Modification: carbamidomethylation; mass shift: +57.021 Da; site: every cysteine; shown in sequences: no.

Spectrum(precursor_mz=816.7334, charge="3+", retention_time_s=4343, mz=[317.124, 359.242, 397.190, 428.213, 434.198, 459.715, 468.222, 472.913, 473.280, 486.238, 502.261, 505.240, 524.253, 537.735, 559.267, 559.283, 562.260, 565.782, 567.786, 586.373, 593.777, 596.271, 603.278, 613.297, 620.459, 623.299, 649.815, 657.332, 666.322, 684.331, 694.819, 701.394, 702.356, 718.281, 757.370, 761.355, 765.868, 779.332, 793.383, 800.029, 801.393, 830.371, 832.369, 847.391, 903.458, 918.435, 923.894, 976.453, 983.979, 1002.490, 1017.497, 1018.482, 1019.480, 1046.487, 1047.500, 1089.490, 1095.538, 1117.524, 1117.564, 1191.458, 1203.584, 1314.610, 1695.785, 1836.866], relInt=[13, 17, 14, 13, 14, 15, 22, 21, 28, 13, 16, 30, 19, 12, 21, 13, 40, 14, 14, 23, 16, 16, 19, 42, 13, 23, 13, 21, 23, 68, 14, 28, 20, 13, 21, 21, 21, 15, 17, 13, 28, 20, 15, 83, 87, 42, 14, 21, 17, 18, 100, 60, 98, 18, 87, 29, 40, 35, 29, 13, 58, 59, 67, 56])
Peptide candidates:
1. DQLQQAYAQAQSVNSDDLNALR [99%]
PTMs: none; Formula: C101H162N32O39; Theoretical neutral mass: 2447.1677 Da; Error: +4.4 ppm; Matched intensity: 45%; Bonds covered: 13 of 21; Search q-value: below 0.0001
Marked peaks: {"y3": 359.24, "y4": 473.28, "y5": 586.37, "y11-17^2": 593.78, "b5-17": 596.27, "b5": 613.30, "y12-18^2": 657.33, "y12^2": 666.32, "b6": 684.33, "y6": 701.39, "y14-17^2": 757.37, "y14^2": 765.87, "y15^2": 801.39, "b7-17": 830.37, "b7": 847.39, "y8": 903.46, "b8": 918.44, "y9": 1017.50, "b9": 1046.49, "b10": 1117.52, "y11": 1203.58, "b12-18": 1314.61}

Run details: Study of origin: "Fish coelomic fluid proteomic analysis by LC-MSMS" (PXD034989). The proteins underwent trypsin digestion. Instrument used: timsTOF Pro.